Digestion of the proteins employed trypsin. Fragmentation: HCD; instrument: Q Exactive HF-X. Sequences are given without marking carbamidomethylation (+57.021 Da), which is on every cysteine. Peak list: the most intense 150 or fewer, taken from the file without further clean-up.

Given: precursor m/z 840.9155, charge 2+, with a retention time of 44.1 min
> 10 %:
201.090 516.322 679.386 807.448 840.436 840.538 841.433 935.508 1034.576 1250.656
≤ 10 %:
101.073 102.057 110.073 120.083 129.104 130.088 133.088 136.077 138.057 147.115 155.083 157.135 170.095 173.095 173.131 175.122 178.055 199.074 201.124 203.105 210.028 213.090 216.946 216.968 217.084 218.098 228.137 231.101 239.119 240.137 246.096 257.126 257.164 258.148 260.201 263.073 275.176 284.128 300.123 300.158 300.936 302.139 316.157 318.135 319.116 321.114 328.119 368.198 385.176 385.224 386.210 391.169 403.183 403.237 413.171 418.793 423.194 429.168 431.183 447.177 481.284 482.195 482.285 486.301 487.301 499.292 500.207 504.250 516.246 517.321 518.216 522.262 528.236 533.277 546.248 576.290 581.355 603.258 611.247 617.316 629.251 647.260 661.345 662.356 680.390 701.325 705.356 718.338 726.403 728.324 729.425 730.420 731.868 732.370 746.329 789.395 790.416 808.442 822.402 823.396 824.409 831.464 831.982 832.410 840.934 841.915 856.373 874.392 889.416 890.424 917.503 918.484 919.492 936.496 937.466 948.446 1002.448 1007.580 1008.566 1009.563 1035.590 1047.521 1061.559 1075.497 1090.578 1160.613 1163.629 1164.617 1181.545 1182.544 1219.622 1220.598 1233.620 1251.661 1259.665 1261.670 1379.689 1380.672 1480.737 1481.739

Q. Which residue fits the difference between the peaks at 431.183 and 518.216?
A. They sit 87.033 apart, and that matches serine (S) (residue mass 87.032).

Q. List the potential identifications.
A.
1. AETESEVQQYLQQK 0.90

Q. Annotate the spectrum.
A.
b2	201.090
y7	935.508
y8	1034.576
y10	1250.656
y5	679.386
y4	516.322
y6	807.448
y3	403.237
int. ET	231.101
y7-NH3	918.484
a2	173.095
y3-NH3	386.210
b3	302.139
y2	275.176
y9	1163.629
y2-NH3	258.148
y1	147.115
y3-H2O	385.224
b3-H2O	284.128
b4-H2O	413.171
y10 M+1	1251.661
y1-H2O	129.104
y6-NH3	790.416
b6	647.260
b6-H2O	629.251
b5-H2O	500.207
y2-H2O	257.164
int. ET-H2O	213.090
b7-H2O	728.324
int. ET-CO	203.105
y1-NH3	130.088
y11	1379.689
b7	746.329
y7-NH3 M+1	919.492
int. ETES	447.177
b4	431.183
int. TES	318.135
y12	1480.737
int. QQ	257.126
y5 M+1	680.390
y10-NH3	1233.620
immonium E	102.057
immonium Y	136.077
parent-NH3(2+)	832.410
y4 M+1	517.321
a7	718.338
int. ES	217.084
int. ES-H2O	199.074
b9	1002.448
int. TES-H2O	300.123
int. SEV	316.157
b5	518.216
y12-NH3(2+)	732.370
y12-H2O(2+)	731.868
y4-NH3	499.292
int. VQ	228.137
immonium Q	101.073
b8-H2O	856.373
y10-NH3(2+)	617.316
int. QQYL	533.277
b8	874.392
y12 M+1	1481.739

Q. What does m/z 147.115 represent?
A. The peak at m/z 147.115 is assigned to y1, which represents the last residue (K), charge 1+.